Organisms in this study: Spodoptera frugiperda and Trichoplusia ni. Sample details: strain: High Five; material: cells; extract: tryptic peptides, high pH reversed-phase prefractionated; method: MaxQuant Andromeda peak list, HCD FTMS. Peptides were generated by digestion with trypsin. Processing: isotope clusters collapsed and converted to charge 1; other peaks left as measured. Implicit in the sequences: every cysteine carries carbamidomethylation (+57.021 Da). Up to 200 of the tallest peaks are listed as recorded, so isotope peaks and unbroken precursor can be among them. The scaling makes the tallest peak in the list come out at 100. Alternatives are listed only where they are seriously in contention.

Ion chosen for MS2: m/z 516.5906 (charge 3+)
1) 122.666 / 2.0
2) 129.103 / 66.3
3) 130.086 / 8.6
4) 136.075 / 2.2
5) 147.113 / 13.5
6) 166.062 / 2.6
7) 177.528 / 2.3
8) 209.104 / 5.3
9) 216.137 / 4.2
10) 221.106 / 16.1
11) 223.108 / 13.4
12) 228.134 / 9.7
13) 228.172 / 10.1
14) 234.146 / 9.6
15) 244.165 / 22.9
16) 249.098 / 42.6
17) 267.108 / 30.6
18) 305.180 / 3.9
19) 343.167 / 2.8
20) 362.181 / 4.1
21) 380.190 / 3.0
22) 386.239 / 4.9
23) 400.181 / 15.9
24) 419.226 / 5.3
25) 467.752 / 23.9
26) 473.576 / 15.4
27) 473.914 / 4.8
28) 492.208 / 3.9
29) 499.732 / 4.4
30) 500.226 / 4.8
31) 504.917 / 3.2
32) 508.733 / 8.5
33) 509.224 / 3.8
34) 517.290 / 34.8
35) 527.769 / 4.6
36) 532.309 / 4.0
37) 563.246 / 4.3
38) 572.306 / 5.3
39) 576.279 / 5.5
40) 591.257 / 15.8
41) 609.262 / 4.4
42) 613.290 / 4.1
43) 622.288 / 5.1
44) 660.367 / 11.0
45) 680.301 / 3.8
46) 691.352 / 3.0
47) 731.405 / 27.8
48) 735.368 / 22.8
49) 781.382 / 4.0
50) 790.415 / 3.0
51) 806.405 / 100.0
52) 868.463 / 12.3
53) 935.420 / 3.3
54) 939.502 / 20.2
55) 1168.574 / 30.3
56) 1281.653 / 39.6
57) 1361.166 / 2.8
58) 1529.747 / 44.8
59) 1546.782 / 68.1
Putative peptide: EHINDAHAQLNASK
Estimated confidence: very high
Modified residues: none
Formula: C64H102N22O23
Share of listed intensity explained: 52%
Bond coverage: 13 of 13
From protein: Serine/threonine-protein kinase TBK1 (LOC113505335, A0A7E5WSL2)
Measured neutral mass: 1546.750 Da
Fragment ions:
* 147.113 = y1
* 234.146 = y2
* 305.180 = y3
* 419.226 = y4
* 532.309 = y5
* 660.367 = y6
* 731.405 = y7
* 868.463 = y8
* 939.502 = y9
* 527.769 = y10 2+
* 1168.574 = y11
* 1281.653 = y12
* 473.576 = y13 3+
* 267.108 = b2
* 380.190 = b3
* 609.262 = b5
* 680.301 = b6
* 508.733 = b9 2+
* 622.288 = b11 2+
* 129.103 = y1-H2O
* 130.086 = y1-NH3
* 216.137 = y2-H2O
* 576.279 = y11-NH3 2+
* 249.098 = b2-H2O
* 362.181 = b3-H2O
* 591.257 = b5-H2O
* 400.181 = b7-H2O 2+
* 499.732 = b9-H2O 2+
* 613.290 = b11-H2O 2+
* 209.104 = internal-AH
* 228.134 = internal-IN
* 473.914 = y13 3+ isotope